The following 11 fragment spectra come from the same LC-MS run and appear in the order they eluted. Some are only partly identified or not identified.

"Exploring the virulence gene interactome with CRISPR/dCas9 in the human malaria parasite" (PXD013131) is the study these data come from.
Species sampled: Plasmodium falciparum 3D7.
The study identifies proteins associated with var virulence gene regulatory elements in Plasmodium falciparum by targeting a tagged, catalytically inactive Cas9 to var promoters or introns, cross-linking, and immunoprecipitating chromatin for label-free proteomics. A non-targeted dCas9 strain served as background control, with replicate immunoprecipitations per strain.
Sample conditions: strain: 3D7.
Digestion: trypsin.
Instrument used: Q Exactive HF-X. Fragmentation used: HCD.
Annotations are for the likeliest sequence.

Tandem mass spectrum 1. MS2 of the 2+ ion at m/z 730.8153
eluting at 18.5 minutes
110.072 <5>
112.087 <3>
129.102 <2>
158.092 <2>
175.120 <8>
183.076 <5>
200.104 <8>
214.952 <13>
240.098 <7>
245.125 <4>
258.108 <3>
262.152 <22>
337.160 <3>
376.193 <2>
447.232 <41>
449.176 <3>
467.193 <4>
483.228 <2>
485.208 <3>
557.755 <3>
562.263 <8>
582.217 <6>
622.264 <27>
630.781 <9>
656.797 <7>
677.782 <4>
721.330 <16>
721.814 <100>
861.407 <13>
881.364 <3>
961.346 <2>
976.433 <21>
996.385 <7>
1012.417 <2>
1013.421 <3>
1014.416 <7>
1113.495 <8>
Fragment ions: no ion series assigned
Leading candidate: unknown

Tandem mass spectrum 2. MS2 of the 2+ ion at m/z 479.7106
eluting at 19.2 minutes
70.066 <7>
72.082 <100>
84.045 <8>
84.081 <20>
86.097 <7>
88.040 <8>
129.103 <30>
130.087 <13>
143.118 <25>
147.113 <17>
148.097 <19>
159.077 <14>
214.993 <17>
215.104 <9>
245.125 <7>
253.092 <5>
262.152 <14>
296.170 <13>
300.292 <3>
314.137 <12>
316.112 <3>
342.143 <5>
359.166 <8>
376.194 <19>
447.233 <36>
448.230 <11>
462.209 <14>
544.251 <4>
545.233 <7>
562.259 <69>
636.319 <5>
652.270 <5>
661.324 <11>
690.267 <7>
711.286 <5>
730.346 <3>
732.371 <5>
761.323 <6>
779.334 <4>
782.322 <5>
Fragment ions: no ion series assigned
Leading candidate: no peptide assigned

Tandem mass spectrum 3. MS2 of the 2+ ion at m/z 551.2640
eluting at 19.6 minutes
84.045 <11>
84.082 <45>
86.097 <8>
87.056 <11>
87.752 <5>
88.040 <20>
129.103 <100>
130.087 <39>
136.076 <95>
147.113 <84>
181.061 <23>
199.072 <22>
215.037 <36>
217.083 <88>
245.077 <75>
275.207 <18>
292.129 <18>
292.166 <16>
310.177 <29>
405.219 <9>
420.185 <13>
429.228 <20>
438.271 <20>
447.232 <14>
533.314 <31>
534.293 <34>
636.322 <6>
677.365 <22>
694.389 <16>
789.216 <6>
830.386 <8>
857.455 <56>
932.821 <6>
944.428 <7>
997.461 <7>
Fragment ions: immonium E-H2O 84.045 | immonium K-NH3 84.082 | a1 88.040 | y1-H2O 129.103 | y1-NH3 130.087 | immonium Y 136.076 | y1 147.113 | a2 217.083 | b2 245.077 | y2 275.207 | int YQ 292.129 | int YK 292.166 | int YQQ 420.185 | y6^2+ 429.228 | y3 438.271 | y5-NH3 677.365 | y5 694.389 | y6 857.455
Leading candidate: DEYQQYKK
Est. probability: 0.90
Cleavages seen: 5 of 7
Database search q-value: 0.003
Protein match: 60S ribosomal protein L10, putative (PF3D7_1414300, Q8ILV2)

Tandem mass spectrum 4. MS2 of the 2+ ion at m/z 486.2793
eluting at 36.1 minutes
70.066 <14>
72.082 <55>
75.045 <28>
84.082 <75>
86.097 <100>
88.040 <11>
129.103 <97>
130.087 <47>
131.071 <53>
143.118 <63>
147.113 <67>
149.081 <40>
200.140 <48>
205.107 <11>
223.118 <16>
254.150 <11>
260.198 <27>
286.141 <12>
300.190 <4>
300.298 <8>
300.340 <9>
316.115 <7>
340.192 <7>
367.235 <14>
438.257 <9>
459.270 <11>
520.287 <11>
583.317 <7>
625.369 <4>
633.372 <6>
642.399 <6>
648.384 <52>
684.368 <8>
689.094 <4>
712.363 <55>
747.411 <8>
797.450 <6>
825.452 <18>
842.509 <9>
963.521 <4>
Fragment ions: immonium P 70.066 | immonium K-NH3 84.082 | immonium L/I 86.097 | y1-H2O 129.103 | y1-NH3 130.087 | y1 147.113 | y2 260.198 | b5 583.317 | y5-NH3 625.369 | y5 642.399 | a6 684.368 | b6 712.363 | a7 797.450 | b7 825.452 | y7 842.509
Leading candidate: [Acetyl]-SSIRPELK
Est. probability: 0.85
Cleavages seen: 5 of 7
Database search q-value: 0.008
Protein match: Protein CINCH (PF3D7_0407800, Q9U0K8)

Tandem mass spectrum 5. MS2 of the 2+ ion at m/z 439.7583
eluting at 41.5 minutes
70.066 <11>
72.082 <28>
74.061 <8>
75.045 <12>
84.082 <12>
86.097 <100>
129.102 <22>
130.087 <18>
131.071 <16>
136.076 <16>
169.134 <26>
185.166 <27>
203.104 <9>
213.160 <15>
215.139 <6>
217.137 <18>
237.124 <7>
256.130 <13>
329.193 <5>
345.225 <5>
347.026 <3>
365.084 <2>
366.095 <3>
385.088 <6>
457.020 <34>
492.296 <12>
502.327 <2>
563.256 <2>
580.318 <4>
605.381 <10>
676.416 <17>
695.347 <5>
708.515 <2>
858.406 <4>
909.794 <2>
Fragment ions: immonium V 72.082 | a1 74.061 | immonium L/I 86.097 | b2 203.104 | b3-H2O 256.130 | y3 345.225 | y4 492.296 | y5 605.381 | y6 676.416
Leading candidate: TTALFVAR
Est. probability: 0.85
Cleavages seen: 4 of 7
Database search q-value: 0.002
Protein match: Splicing factor 3A subunit 1, putative (PF3D7_1474500, Q8IK93)

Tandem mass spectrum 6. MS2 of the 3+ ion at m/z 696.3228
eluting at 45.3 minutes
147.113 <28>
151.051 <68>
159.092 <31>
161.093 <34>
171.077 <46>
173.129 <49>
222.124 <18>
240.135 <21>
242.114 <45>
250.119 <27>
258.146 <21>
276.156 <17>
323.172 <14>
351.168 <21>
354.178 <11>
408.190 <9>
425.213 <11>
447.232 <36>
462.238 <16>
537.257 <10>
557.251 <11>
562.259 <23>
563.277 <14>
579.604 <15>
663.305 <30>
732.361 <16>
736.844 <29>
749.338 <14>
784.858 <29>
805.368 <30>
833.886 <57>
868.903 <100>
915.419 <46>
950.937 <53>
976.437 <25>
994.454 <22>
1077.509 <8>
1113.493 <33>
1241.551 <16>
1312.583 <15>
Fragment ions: no ion series assigned
Leading candidate: unknown

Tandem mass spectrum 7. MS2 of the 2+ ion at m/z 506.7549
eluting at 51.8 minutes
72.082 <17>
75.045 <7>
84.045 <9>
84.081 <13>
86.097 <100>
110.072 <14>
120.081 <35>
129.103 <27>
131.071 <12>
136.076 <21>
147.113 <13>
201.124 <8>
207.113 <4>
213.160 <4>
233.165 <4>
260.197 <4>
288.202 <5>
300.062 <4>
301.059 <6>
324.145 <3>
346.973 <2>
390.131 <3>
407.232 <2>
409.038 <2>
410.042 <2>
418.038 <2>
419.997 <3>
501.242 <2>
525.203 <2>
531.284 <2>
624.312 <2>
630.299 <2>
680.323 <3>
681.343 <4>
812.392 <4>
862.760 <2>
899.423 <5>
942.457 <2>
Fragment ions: immonium E-H2O 84.045 | immonium K-NH3 84.081 | immonium L/I 86.097 | y1-H2O 129.103 | immonium Y 136.076 | y1 147.113 | b2 201.124 | y2 260.197 | int MEE 390.131 | y5 681.343 | y6 812.392 | y7 899.423
Leading candidate: LSMEEYIK
Est. probability: 0.85
Cleavages seen: 5 of 7
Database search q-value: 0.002
Protein match: ubiquitinyl hydrolase 1 (PF3D7_1226800, Q8I5F0)

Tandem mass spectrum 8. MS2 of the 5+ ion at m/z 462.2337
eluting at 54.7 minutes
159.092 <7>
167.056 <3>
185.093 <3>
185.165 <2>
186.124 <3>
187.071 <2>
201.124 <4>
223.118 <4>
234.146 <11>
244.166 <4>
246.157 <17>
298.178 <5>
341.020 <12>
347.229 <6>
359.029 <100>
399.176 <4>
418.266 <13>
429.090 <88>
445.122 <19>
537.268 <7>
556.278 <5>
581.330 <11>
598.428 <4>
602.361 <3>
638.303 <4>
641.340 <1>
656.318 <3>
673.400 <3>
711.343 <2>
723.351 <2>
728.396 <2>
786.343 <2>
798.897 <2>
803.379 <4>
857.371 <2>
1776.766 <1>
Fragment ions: no ion series assigned
Leading candidate: none found

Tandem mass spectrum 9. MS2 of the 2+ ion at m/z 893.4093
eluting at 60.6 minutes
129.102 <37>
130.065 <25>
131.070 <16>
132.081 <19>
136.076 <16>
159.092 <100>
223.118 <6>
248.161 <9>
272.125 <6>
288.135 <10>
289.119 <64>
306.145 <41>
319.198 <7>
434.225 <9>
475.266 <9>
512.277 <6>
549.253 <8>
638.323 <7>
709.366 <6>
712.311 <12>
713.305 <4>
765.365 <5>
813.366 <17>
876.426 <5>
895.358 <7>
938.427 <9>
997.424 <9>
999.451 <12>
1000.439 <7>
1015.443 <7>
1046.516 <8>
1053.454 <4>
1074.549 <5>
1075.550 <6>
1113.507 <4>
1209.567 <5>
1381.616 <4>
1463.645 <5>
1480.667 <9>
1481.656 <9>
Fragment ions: no ion series assigned
Leading candidate: not identified

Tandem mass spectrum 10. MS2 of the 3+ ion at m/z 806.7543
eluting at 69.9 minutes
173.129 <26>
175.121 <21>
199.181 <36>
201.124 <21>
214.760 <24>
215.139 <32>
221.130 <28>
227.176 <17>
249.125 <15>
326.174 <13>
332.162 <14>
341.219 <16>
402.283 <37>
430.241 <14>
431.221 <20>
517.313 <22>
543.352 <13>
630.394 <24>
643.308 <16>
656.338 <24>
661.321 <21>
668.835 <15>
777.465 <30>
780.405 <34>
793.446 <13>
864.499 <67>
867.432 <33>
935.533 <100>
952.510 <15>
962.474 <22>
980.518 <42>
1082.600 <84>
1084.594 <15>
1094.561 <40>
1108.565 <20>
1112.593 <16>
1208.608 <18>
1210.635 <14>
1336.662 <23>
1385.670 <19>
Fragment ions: no ion series assigned
Leading candidate: none found

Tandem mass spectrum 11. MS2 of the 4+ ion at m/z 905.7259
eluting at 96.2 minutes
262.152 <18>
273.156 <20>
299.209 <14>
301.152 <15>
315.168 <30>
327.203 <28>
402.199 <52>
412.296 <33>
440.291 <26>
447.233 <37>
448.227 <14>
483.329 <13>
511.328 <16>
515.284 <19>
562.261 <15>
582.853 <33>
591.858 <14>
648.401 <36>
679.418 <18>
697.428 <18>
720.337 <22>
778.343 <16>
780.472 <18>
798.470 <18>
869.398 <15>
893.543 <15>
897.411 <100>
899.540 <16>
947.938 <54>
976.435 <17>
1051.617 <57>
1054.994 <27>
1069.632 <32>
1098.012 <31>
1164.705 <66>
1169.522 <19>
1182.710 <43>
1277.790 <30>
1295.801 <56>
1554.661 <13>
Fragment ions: no ion series assigned
Leading candidate: unassigned